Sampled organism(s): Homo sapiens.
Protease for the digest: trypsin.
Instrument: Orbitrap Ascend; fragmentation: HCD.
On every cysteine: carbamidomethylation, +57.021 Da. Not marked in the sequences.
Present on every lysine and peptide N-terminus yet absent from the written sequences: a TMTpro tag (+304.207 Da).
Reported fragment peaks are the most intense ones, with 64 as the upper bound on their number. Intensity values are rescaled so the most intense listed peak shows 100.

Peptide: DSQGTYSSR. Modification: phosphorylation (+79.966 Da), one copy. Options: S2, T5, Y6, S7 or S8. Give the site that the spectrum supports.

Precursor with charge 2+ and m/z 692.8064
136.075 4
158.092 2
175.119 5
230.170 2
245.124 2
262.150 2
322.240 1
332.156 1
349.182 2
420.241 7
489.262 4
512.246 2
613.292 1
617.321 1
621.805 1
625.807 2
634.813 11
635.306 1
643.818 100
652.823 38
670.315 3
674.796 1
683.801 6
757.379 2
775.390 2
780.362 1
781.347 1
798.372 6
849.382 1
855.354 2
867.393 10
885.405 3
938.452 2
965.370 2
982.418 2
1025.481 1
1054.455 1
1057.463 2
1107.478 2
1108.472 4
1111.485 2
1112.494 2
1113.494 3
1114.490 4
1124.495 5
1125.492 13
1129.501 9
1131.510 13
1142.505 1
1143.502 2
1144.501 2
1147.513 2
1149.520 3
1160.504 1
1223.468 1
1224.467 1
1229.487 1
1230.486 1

The modified site is S2, giving DS[Phospho]QGTYSSR. There is a fit between y5 at 613.292, y6 at 670.315 and y7 at 798.372 and S2, and none between y5 at 613.292, y6 at 670.315 and y7 at 798.372 and T5. A fit to y4 at 512.246, y6 at 670.315 and y7 at 798.372 is obtained with S2 and not with Y6. Take y4 at 512.246, y6 at 670.315 and y7 at 798.372: this evidence fits S2 and not S7.

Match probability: 99%
Marked peaks: imm(Y) at 136.075, y1-NH3 at 158.092, y1 at 175.119, y2-NH3 at 245.124, y2 at 262.150, y3-NH3 at 332.156, y3 at 349.182, b1 at 420.241, b2-H3PO4 at 489.262, y4 at 512.246, y5 at 613.292, b3-H3PO4 at 617.321, p-H3PO4^2+ at 643.818, y6 at 670.315, p-H2O^2+ at 683.801, b5-H3PO4 at 775.390, y7-H2O at 780.362, y7-NH3 at 781.347, y7 at 798.372, b5-H2O at 855.354, y8-H3PO4 at 867.393, b6-H3PO4 at 938.452, y8 at 965.370, b7-H3PO4 at 1025.481